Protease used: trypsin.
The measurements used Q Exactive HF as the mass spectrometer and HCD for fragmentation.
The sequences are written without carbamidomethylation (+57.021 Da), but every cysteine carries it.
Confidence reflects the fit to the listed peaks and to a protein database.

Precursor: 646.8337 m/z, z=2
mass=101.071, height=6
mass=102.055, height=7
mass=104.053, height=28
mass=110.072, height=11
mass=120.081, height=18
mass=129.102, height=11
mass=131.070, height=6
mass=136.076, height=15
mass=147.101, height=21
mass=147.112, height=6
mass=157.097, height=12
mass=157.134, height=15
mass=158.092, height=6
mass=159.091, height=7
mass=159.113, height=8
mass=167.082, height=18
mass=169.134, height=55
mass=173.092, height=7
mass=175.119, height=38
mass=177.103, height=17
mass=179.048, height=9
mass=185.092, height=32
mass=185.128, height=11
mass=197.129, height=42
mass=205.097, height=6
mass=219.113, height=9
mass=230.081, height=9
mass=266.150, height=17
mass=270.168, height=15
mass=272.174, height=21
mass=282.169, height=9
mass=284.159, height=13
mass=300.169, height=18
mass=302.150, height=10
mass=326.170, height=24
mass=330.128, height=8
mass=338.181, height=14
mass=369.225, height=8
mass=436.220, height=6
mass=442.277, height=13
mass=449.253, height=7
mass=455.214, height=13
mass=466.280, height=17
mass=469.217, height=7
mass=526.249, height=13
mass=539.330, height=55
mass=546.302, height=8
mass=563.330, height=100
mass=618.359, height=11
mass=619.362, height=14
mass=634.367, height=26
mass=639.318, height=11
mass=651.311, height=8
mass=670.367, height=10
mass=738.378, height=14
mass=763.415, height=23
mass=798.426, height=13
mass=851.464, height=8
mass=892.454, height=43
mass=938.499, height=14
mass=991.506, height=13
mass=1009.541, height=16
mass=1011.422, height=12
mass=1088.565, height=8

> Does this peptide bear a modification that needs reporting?
No reportable modification.

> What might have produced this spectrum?
GFPVEEAPPPPR - secure

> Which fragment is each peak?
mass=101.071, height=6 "unknown"
mass=102.055, height=7 "imm E"
mass=104.053, height=28 "unknown"
mass=110.072, height=11 "unknown"
mass=120.081, height=18 "imm F"
mass=129.102, height=11 "unknown"
mass=131.070, height=6 "unknown"
mass=136.076, height=15 "unknown"
mass=147.101, height=21 "unknown"
mass=147.112, height=6 "unknown"
mass=157.097, height=12 "unknown"
mass=157.134, height=15 "unknown"
mass=158.092, height=6 "y(1)-NH3"
mass=159.091, height=7 "unknown"
mass=159.113, height=8 "unknown"
mass=167.082, height=18 "unknown"
mass=169.134, height=55 "unknown"
mass=173.092, height=7 "unknown"
mass=175.119, height=38 "y(1)"
mass=177.103, height=17 "a(2)"
mass=179.048, height=9 "unknown"
mass=185.092, height=32 "unknown"
mass=185.128, height=11 "unknown"
mass=197.129, height=42 "unknown"
mass=205.097, height=6 "b(2)"
mass=219.113, height=9 "unknown"
mass=230.081, height=9 "unknown"
mass=266.150, height=17 "int APP"
mass=270.168, height=15 "unknown"
mass=272.174, height=21 "y(2)"
mass=282.169, height=9 "unknown"
mass=284.159, height=13 "unknown"
mass=300.169, height=18 "unknown"
mass=302.150, height=10 "b(3)"
mass=326.170, height=24 "int PVE"
mass=330.128, height=8 "int EEA"
mass=338.181, height=14 "unknown"
mass=369.225, height=8 "y(3)"
mass=436.220, height=6 "unknown"
mass=442.277, height=13 "unknown"
mass=449.253, height=7 "y(4)-NH3"
mass=455.214, height=13 "int PVEE"
mass=466.280, height=17 "y(4)"
mass=469.217, height=7 "unknown"
mass=526.249, height=13 "int PVEEA"
mass=539.330, height=55 "unknown"
mass=546.302, height=8 "y(5)-NH3"
mass=563.330, height=100 "y(5)"
mass=618.359, height=11 "unknown"
mass=619.362, height=14 "unknown"
mass=634.367, height=26 "y(6)"
mass=639.318, height=11 "unknown"
mass=651.311, height=8 "unknown"
mass=670.367, height=10 "unknown"
mass=738.378, height=14 "unknown"
mass=763.415, height=23 "y(7)"
mass=798.426, height=13 "unknown"
mass=851.464, height=8 "unknown"
mass=892.454, height=43 "y(8)"
mass=938.499, height=14 "unknown"
mass=991.506, height=13 "unknown"
mass=1009.541, height=16 "unknown"
mass=1011.422, height=12 "unknown"
mass=1088.565, height=8 "y(10)"

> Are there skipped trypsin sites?
No, none.

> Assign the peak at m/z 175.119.
The peak at m/z 175.119 is y(1): the last residue (R), charge 1+.

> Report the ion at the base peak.
It is y(5) at m/z 563.330: the last 5 residues (PPPPR), charge 1+.